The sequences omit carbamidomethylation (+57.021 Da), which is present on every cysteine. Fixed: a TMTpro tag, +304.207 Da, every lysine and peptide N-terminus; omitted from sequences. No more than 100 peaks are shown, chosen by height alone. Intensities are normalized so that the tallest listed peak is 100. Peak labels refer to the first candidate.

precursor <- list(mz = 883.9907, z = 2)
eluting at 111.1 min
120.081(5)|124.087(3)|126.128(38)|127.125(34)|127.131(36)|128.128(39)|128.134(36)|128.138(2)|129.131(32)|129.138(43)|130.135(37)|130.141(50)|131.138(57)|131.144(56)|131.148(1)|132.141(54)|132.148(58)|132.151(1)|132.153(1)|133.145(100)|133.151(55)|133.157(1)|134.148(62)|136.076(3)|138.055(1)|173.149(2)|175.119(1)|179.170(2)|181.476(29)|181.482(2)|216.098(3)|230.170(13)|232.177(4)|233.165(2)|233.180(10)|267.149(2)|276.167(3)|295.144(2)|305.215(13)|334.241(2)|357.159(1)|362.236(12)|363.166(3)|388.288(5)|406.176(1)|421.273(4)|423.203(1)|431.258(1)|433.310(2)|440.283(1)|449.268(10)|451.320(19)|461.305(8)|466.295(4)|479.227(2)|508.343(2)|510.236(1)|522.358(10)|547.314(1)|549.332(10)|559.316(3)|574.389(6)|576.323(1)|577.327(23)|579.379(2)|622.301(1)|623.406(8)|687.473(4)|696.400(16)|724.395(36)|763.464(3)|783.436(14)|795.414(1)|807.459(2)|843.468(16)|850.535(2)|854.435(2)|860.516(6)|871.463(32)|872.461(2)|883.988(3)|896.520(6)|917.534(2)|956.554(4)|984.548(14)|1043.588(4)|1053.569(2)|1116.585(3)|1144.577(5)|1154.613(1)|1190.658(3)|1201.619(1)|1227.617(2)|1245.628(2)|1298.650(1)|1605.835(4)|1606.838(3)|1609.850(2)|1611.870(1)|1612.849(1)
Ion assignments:
y1	451.320
y2	522.358
y3	623.406
y4	783.436
y5	896.520
y6	1043.588
y7	1190.658
b1	362.236
b2	449.268
b3	577.327
b4	724.395
b5	871.463
b6	984.548
b7	1144.577
b8	1245.628
y1-H2O	433.310
b2-H2O	431.258
b3-H2O	559.316
b5-NH3	854.435
b8-H2O	1227.617
b9-H2O	1298.650
a1	334.241
a2	421.273
a3	549.332
a4	696.400
a5	843.468
a6	956.554
a7	1116.585
precursor 2+	883.988
int SQ	216.098
int FF-CO	267.149
int FF	295.144
int SQF	363.166
int QFF	423.203
int SQFF	510.236
imm(F)	120.081
tag ion	305.215
reporter ion	126.128
reporter ion	127.125
reporter ion	127.131
reporter ion	128.128
reporter ion	128.134
reporter ion	128.138
reporter ion	129.131
reporter ion	129.138
reporter ion	130.135
reporter ion	130.141
reporter ion	131.138
reporter ion	131.144
reporter ion	131.148
reporter ion	132.141
reporter ion	132.148
reporter ion	132.151
reporter ion	132.153
reporter ion	133.145
reporter ion	133.151
reporter ion	133.157
reporter ion	134.148
b5 isotope	872.461
Shortlist:
1) GSQFFICTAK [very strong]
Mods: only the fixed ones; Elemental formula: C68[13C]14H129N15[15N]4O21S; Theoretical neutral mass: 1765.9682 Da; Precursor mass error: -0.8 ppm; Share of listed intensity explained: 88%; Backbone bonds with an ion: 9 of 9; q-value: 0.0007; Specificity: one end was not made by the enzyme; Order not shown by the fragments: none

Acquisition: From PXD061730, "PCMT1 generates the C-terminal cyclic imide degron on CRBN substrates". Organisms in this study: Homo sapiens and Mus musculus. Sample details: run type: fraction series; material: hippocampus; tmt channels: wild type and Crbn knockout mice (4 each); fraction: 7. The peptides result from digestion with trypsin. MS instrument: Orbitrap Eclipse | fragmentation: HCD.